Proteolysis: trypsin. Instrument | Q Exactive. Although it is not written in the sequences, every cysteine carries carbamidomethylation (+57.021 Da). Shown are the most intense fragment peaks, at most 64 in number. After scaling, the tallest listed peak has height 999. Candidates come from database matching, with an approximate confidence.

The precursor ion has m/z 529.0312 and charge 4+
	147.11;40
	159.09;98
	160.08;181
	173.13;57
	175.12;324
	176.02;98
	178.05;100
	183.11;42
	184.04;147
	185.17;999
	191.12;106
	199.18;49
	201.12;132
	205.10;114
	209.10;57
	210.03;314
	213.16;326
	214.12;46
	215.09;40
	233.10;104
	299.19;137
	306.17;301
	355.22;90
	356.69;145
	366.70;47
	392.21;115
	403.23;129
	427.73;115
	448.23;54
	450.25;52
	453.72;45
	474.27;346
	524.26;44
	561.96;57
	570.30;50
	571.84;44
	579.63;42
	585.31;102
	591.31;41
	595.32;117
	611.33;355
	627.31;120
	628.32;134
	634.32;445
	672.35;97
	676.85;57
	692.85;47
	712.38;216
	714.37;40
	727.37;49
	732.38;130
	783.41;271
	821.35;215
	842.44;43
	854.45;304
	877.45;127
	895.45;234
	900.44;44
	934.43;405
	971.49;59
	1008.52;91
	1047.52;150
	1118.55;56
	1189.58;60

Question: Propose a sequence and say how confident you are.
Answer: VIFATDRDDLLAATHALDR
Confidence: 0.99

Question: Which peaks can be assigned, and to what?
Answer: 175.12 [y_1], 185.17 [a_2], 209.10 [int. HA], 213.16 [b_2], 306.17 [y_5(2+)], 356.69 [y_6(2+)], 392.21 [y_7(2+)], 403.23 [y_3], 427.73 [y_8(2+)], 474.27 [y_4], 585.31 [y_16(3+)], 611.33 [y_5], 634.32 [y_17(3+)], 712.38 [y_6], 783.41 [y_7], 854.45 [y_8], 877.45 [y_16(2+)]

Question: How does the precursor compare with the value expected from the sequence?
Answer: Theory gives m/z 529.0314; the error is then -0.3 ppm.

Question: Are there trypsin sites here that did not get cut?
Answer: 1 left uncut: after R7.

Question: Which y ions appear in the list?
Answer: y1, y3, y4, y5, y6, y7, y8, y16 and y17.